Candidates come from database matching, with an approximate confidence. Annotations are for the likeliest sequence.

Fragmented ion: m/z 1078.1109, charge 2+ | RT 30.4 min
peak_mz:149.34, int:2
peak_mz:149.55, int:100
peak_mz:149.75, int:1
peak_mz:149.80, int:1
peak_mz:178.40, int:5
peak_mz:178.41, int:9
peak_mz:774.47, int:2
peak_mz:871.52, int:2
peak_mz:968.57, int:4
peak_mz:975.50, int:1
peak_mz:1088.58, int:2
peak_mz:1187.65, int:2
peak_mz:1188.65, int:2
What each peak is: 774.47 = y4; 871.52 = y5 +P; 968.57 = y6 +P; 975.50 = b6; 1088.58 = b7 +I; 1187.65 = b8 +V; 1188.65 = b8+i
Proposed sequence: (+304.21)-HSQNGFIVPPPPEK(+304.21) (highly likely)
PTMs: a TMTpro tag on the N-terminus and a TMTpro tag on K14
Formula: C87[13C]14H157N21[15N]4O26
Matched intensity: 11%
Neutral mass: 2154.207 Da
Residues the ladder does not order: H1-F6, P11-K14

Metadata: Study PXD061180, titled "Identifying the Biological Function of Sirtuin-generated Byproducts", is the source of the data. The sample analysed here came from Homo sapiens. Sample details: strain: HCT116; material: cell lysate; extract: soluble fraction after 48-58 °C heat gradient; multiplexed treatments: water control, O-acetyl-ADP-ribose, ADP-ribose, nicotinamide, NAD, AMP (1 mM each). Proteins were subjected to digestion with trypsin. The instrument was Orbitrap Fusion Lumos, and the fragmentation method was HCD.